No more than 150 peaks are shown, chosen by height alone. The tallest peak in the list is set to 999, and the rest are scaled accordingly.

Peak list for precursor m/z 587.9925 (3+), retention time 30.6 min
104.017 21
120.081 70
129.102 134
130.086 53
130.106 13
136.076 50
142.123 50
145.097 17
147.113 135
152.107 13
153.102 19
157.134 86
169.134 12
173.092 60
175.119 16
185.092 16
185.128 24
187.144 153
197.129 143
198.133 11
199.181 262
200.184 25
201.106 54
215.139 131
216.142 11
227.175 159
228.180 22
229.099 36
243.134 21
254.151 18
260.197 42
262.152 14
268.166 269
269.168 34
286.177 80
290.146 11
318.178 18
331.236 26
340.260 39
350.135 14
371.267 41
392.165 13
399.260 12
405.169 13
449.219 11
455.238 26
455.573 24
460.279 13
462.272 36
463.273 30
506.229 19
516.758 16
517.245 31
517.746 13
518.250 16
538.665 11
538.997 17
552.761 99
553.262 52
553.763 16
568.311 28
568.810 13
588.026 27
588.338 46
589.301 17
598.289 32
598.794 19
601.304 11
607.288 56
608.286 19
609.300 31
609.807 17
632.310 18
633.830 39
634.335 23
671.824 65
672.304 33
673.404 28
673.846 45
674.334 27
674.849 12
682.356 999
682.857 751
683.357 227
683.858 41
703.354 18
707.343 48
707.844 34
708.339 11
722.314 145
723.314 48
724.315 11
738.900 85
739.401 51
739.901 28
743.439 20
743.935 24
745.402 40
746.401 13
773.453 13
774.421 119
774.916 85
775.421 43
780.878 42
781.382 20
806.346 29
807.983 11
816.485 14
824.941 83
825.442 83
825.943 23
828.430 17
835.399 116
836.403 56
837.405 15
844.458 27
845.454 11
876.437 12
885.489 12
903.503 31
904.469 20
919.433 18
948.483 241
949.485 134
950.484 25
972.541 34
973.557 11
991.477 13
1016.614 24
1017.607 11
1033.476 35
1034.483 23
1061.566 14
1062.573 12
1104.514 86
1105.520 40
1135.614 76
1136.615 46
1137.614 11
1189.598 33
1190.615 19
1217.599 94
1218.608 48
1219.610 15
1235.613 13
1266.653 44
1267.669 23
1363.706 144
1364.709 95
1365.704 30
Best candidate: ITAIPMYNLREEAIK
Reliability: secure
PTMs: none
Formula: C79H132N20O23S
Monoisotopic mass: 1760.9495 Da
Precursor mass error: +3.5 ppm
Matched intensity: 59%
Bond coverage: 12 of 14
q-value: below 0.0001
Source protein: Putative metal-dependent hydrolase (Celly_2704, F0RAF8)
Residues: 140-154
Annotation:
mz,ion
129.102,y1-H2O
130.086,y1-NH3
130.106,y1-H2O 13C
136.076,immonium Y
145.097,internal-TA-CO
147.113,y1
157.134,internal-AI-CO
173.092,internal-TA
185.128,internal-AI
187.144,a2
197.129,b2-H2O
198.133,b2-H2O 13C
201.106,internal-PM-CO
215.139,b2
216.142,b2 13C
229.099,internal-PM
260.197,y2
268.166,b3-H2O
269.168,b3-H2O 13C
286.177,b3
331.236,y3
371.267,a4
392.165,internal-PMY
399.260,b4
460.279,y4
568.311,y9^2+
568.810,y9^2+ 13C
633.830,y10^2+
634.335,y10^2+ 13C
673.846,y11-NH3^2+
682.356,y11^2+
682.857,y11^2+ 13C
683.357,y11^2+ 13C2
683.858,y11^2+ 13C3
738.900,y12^2+
739.401,y12^2+ 13C
739.901,y12^2+ 13C2
774.421,y13^2+
774.916,y13^2+ 13C
775.421,y13^2+ 13C2
824.941,y14^2+
825.442,y14^2+ 13C
825.943,y14^2+ 13C2
904.469,b8
972.541,y8
1135.614,y9
1136.615,y9 13C
1137.614,y9 13C2
1266.653,y10
1363.706,y11
1364.709,y11 13C
1365.704,y11 13C2
Likely interfering peptide: LILIDTGMGNK [z=2] - b2 227.175, y3 318.178, b3 340.260, y4 449.219, y6 607.288, y7 722.314, y8 835.399, y9 948.483, y10 1061.566

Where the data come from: The study's record names Cellulophaga lytica and Pseudosulfitobacter pseudonitzschiae. Proteolysis was carried out with trypsin. Acquired on Orbitrap Exploris 480 with HCD.